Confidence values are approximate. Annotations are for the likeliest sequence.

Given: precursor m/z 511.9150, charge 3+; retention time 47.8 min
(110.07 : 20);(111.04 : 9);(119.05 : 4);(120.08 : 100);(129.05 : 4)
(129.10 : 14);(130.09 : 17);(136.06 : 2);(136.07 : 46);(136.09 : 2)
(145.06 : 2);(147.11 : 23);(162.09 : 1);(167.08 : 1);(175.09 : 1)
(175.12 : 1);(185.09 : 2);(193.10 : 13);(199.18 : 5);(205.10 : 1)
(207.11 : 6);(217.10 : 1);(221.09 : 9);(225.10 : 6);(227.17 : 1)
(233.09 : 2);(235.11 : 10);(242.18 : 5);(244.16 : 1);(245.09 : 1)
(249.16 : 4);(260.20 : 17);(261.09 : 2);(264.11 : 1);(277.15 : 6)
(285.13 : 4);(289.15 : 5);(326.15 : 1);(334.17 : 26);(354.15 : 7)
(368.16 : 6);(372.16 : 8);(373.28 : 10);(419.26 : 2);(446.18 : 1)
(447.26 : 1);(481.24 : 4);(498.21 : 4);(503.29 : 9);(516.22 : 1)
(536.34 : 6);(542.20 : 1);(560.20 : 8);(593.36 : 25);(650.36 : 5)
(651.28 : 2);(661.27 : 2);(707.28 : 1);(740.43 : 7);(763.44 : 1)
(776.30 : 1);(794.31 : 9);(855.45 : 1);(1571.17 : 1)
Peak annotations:
120.08 → Imm-F
136.07 → Imm-Y
334.17 → int(GYL)
593.36 → y5
147.11 → y1
110.07 → Imm-H
260.20 → y2
130.09 → y1-NH3
129.10 → y1-H2O
193.10 → int(GY-CO)
235.11 → b2
373.28 → y3
221.09 → int(GY)
794.31 → b7
372.16 → b3
740.43 → y6
354.15 → b3-H2O
536.34 → y4
207.11 → a2
225.10 → int(HS)
368.16 → int(FGY)
277.15 → int(YL)
242.18 → y2-H2O
199.18 → int(LI-CO)
498.21 → b5-H2O
285.13 → int(FH)
249.16 → int(YL-CO)
481.24 → int(FGYL)
661.27 → b6-H2O
145.06 → int(SG)
776.30 → b7-H2O
227.17 → int(LI)
516.22 → b5
447.26 → int(GYLI)
205.10 → int(FG)
217.10 → b2-H2O
855.45 → y7
Leading candidate: SFHSGYDFGYLIK
P(correct): 0.99
Modified residues: none
Formula: C74H100N16O20
Theoretical neutral mass: 1532.7300 Da
Precursor error: -4.4 ppm
Matched intensity: 86%
Protein match: CCR4-NOT transcription complex subunit 7 (CNOT7, Q9UIV1)
Protein positions: 155-167
Species: Homo sapiens
Stretches of unproven order: S1-F2, S4-G5

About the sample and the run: Organism of origin: Homo sapiens. Fragmentation by HCD.